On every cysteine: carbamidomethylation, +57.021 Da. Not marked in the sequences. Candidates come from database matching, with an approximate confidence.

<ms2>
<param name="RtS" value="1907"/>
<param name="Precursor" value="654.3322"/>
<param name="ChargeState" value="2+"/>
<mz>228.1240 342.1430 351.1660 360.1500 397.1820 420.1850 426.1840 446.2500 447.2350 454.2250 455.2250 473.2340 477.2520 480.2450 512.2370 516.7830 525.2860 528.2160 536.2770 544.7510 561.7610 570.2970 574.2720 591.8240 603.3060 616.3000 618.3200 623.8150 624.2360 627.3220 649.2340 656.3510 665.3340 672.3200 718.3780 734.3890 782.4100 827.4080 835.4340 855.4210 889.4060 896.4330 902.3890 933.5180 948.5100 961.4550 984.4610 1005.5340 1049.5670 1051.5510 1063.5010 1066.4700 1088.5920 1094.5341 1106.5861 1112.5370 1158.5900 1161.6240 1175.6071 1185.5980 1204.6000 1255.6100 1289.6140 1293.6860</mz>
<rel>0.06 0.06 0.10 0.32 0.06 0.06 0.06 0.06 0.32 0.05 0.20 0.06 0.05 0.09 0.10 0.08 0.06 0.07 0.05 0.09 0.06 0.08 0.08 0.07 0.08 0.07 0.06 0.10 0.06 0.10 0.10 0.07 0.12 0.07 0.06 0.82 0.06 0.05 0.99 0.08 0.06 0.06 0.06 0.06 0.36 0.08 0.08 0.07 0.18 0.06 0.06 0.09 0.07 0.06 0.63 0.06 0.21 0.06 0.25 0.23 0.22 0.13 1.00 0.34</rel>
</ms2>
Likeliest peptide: NSGTLTSSINWK
Est. probability: 99%
Elemental formula: C56H90N16O20
Theoretical neutral mass: 1306.6517 Da
Mass error: -1.4 ppm
Share of listed intensity explained: 46%
Cleavages seen: 6 of 11
Order taken from the database: N1-S2, S7-I9, N10-K12
Peaks accounted for:
342.1430 → b4-H2O
360.1500 → b4
447.2350 → y3
455.2250 → b5-H2O
473.2340 → b5
525.2860 → y9^2
574.2720 → b6
734.3890 → y6
835.4340 → y7
948.5100 → y8
1049.5670 → y9
1088.5920 → y10-H2O
1106.5861 → y10
1175.6071 → y11-H2O

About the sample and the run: Sample species: Flavobacterium johnsoniae. Proteins were subjected to digestion with trypsin. MS/MS acquired on timsTOF Pro.